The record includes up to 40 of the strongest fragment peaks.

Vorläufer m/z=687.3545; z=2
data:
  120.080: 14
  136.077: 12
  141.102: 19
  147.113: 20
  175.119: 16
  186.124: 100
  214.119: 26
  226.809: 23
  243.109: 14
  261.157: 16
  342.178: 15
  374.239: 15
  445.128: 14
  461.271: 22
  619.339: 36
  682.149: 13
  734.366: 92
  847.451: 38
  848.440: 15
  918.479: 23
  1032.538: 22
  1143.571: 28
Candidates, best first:
- NVQNALN(deam)SASLGGK [secure]
Calculated monoisotopic mass: 1372.6947 Da; Error: -0.2 ppm; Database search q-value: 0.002; Organism: Olea europaea
Explained peaks:
mz,ion
147.113,y(1)+
186.124,a(2)+
214.119,b(2)+
243.109,internal-QN
261.157,y(3)+
342.178,b(3)+
374.239,y(4)+
461.271,y(5)+
619.339,y(7)+
734.366,y(8)+
847.451,y(9)+
918.479,y(10)+
1032.538,y(11)+
1143.571,y(12)-NH3+

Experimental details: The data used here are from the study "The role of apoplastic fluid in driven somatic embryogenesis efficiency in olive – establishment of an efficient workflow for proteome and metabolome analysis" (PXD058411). Sampled organism(s): Olea europaea subsp. europaea. The study develops a workflow to analyse proteins and metabolites secreted by olive embryogenic cultures into their liquid conditioned medium, to explore factors affecting somatic embryogenesis competence. Secreted proteins were concentrated by lyophilization, precipitated, and identified by LC-MS/MS, while metabolites were profiled by NMR against fresh control medium. The sample: strain: cultivar Galega vulgar, embryogenic line; material: conditioned culture medium (secretome). Proteins were subjected to digestion with trypsin. Mass spectrometer: Orbitrap Exploris 240.